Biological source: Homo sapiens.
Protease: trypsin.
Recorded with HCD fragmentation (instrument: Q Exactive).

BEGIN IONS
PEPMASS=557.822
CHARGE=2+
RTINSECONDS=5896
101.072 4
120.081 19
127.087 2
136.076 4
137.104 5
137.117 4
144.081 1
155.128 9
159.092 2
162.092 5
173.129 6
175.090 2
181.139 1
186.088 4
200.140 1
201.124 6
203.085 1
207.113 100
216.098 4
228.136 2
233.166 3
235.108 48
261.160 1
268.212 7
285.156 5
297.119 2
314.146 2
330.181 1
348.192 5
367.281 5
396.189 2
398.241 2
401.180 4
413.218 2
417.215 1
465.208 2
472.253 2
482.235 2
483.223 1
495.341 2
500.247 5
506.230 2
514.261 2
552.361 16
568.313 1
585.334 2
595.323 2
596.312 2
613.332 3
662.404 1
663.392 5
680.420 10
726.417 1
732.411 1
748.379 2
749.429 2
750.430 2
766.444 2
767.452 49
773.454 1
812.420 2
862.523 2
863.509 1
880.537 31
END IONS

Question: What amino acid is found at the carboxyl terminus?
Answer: K = lysine.

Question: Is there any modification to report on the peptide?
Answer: Reportable modification: yes; a heavy SILAC label on K10.

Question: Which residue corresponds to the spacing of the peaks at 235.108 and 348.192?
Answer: Subtraction gives 113.084, which matches the residue mass of leucine or isoleucine (L/I) (113.084).

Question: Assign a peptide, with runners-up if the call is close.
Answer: SFLSQGQVLK[+8.0142]
Assignment confidence: near certain, 99%
Other contenders: none close

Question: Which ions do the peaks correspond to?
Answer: {"101.072": "immonium Q", "120.081": "immonium F", "137.117": "y1-H2O", "155.128": "y1", "173.129": "internal LS-CO", "186.088": "internal QG", "200.140": "internal QV-CO", "201.124": "internal LS", "207.113": "a2", "216.098": "internal SQ", "228.136": "internal QV", "233.166": "internal FL-CO", "235.108": "b2", "261.160": "internal FL", "268.212": "y2", "285.156": "internal GQV", "314.146": "internal QGQ", "330.181": "b3-H2O", "348.192": "b3", "367.281": "y3", "398.241": "internal GQVL", "401.180": "internal SQGQ", "413.218": "internal QGQV", "417.215": "b4-H2O", "495.341": "y4", "552.361": "y5", "663.392": "y6-NH3", "680.420": "y6", "750.430": "y7-NH3", "767.452": "y7", "862.523": "y8-H2O", "863.509": "y8-NH3", "880.537": "y8"}

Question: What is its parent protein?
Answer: ATP synthase peripheral stalk subunit OSCP, mitochondrial (ATP5PO, P48047), residues 163 to 172.